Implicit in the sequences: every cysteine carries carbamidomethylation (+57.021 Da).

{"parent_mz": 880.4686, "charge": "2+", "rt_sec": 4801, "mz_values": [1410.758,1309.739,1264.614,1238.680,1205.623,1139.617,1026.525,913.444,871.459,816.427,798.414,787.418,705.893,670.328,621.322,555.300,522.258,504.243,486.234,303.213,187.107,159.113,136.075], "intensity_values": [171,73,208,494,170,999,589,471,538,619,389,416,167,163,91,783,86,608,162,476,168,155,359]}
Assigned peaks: 1139.617 = y9, 555.300 = y4, 504.243 = b5-H2O, 1026.525 = y8, 871.459 = p-H2O^2+, 1238.680 = y10, 303.213 = y2, 913.444 = y7, 787.418 = y13^2+, 798.414 = y6, 136.075 = imm. Y, 1410.758 = y12, 1205.623 = b11, 187.107 = b2, 705.893 = y12^2+, 670.328 = y5, 159.113 = a2, 621.322 = b6, 522.258 = b5, 1309.739 = y11
Assignment: SVYTAVLIDKDHDRK (near certain)
Modifications: none
Chemical formula: C77H126N22O25
Calculated mass: 1758.9264 Da
Bond coverage: 11 of 14
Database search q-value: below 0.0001
Species: Pseudomonas putida
Neutral mass: 1758.923 Da

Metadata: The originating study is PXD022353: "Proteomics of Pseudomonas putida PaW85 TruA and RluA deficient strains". The sample comes from Pseudomonas putida KT2440. Conditions of this sample: strain: PaW85 (KT2440 isogenic); material: whole cells; genotype: rluA deletion; medium: M9 glucose + casamino acids; time: mid-log phase. Enzyme: trypsin. Source instrument: LTQ Orbitrap XL.